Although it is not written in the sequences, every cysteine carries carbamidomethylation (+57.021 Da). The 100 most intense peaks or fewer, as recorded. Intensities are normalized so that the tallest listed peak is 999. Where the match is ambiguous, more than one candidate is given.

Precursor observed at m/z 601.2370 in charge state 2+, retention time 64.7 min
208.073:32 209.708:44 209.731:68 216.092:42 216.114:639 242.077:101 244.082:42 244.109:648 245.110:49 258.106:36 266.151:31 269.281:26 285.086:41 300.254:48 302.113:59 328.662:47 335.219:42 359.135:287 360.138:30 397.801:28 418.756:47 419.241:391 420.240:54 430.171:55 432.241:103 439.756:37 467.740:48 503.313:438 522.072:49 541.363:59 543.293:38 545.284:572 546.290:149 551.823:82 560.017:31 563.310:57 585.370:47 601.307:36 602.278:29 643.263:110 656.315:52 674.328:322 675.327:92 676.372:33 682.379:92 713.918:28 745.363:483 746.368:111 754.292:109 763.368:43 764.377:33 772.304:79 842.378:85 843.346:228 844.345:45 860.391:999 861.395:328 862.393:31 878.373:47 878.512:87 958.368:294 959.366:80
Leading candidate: GWDAEGS[+79.9663]PFR [0.99]
Mods: phosphorylation on S7 | Mass error: -0.5 ppm | Explained intensity: 74% | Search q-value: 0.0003 | Species: Homo sapiens | Order not fixed by the main ion series: G1-W2, G6-S7, P8-R10
Peak identities: y3+ = 419.241 | y5+ = 643.263 | y6+ = 772.304 | y7+ = 843.346 | y8+ = 958.368 | b2+ = 244.109 | b3+ = 359.135 | b4+ = 430.171 | y5-H3PO4+ = 545.284 | y6-H3PO4+ = 674.328 | y6-H2O+ = 754.292 | y7-H3PO4+ = 745.363 | y8-H3PO4+ = 860.391 | a2+ = 216.114 | internal-WD = 302.113 | b2+ M+1 = 245.110 | b3+ M+1 = 360.138 | y3+ M+1 = 420.240 | y5-H3PO4+ M+1 = 546.290 | y6-H3PO4+ M+1 = 675.327 | y7-H3PO4+ M+1 = 746.368 | y7+ M+1 = 844.345 | y8-H3PO4+ M+1 = 861.395 | y8-H3PO4+ M+2 = 862.393 | y8+ M+1 = 959.366

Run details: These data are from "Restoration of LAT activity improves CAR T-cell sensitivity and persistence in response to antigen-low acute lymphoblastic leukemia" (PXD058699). Material from Homo sapiens was analysed. Experimental condition: strain: Jurkat (CD22BBz CAR clone) co-incubated with NALM6; material: cells; time: 15 min co-incubation; extract: phosphopeptides (TiO2 and Fe-NTA enrichment); fraction: high pH fraction 5. Protease for the digest: trypsin. Setup: Q Exactive HF-X, HCD.